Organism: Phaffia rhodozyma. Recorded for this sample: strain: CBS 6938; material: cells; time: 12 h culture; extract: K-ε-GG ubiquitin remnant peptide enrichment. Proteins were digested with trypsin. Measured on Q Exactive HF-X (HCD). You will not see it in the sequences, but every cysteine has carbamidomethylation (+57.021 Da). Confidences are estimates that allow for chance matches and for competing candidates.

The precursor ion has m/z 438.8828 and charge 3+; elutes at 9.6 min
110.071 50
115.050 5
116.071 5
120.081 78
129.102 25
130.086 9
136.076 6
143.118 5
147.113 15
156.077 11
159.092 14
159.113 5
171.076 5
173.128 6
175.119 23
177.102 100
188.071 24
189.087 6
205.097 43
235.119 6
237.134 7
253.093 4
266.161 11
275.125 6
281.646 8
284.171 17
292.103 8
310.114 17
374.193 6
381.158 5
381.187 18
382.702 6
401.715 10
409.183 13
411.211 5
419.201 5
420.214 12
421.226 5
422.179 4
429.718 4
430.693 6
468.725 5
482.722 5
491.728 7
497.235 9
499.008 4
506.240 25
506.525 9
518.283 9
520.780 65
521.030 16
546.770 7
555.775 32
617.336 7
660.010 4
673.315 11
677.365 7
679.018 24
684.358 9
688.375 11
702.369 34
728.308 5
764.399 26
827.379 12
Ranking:
#1 GFVGDHPSPHHK, near certain
Modifications: none; Elemental formula: C59H83N19O16; Monoisotopic mass: 1313.6265 Da; Precursor error: +0.0 ppm; Share of listed intensity explained: 57%; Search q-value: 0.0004; Source protein: Uncharacterized protein (A0A0F7SF07); Position in protein: 433-444; Residues whose order the peaks leave open: G1-F2, G4-D5, P7-S8
Explained peaks:
110.071  Imm-H
120.081  Imm-F
129.102  y1-H2O
130.086  y1-NH3
147.113  y1
177.102  a2
205.097  b2
235.119  internal-HP
253.093  internal-DH
266.161  y2-H2O
275.125  internal-HH
284.171  y2
310.114  internal-GDH
409.183  internal-VGDH
411.211  y7-H2O²⁺
419.201  internal-HPSP
420.214  y7²⁺
421.226  y3
468.725  y8-H2O²⁺
497.235  y9-H2O²⁺
506.240  y9²⁺
518.283  y4
546.770  y10-H2O²⁺
555.775  y10²⁺
684.358  y6-H2O
702.369  y6